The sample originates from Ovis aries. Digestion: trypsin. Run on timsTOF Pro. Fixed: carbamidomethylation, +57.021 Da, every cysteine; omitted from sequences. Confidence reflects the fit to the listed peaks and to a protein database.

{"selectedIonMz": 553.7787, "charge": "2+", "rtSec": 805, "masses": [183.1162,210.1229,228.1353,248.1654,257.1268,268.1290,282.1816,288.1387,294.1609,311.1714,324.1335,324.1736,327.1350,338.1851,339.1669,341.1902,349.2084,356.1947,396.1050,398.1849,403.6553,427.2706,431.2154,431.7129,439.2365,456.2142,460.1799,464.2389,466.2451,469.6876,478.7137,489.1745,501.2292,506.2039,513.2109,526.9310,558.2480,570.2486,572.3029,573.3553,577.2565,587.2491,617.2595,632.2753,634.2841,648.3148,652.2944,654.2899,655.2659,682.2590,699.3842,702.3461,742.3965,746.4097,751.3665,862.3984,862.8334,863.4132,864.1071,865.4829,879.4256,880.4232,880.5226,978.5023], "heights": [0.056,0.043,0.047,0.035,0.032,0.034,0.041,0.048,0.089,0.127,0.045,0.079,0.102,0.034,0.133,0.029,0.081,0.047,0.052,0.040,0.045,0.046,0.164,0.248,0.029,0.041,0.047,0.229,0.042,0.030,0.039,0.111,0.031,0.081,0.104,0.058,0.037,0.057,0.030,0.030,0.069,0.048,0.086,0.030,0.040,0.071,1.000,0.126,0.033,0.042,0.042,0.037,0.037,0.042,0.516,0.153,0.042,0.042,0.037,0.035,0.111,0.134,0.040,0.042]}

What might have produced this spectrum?
GAVQVGMDTTK (99%)

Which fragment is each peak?
y2 +TK at 248.1654 | y3 +T at 349.2084 | y4 +D at 464.2389 | y6 +GM at 652.2944 | y7 +V at 751.3665 | y8 +Q at 879.4256 | y9 +V at 978.5023 | b3 +GAV at 228.1353 | b4 +Q at 356.1947 | y5-H2O at 577.2565 | y6-H2O at 634.2841 | y8-NH3 at 862.3984 | y8-H2O++ at 431.2154 | b3-H2O at 210.1229 | b4-H2O at 338.1851 | b4-NH3 at 339.1669 | int(VGM) at 288.1387

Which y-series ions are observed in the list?
y2, y3, y4, y6, y7, y8 and y9.

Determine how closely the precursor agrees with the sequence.
Calculated m/z 553.7792 implies an error of -0.8 ppm.

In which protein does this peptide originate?
Uncharacterized protein (PLIN4, A0AC11D8H5), residues 930 to 940 (shared; other genes: 1).

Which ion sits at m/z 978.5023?
Peak at m/z 978.5023, assigned y9: the last 9 residues (VQVGMDTTK), charge 1+.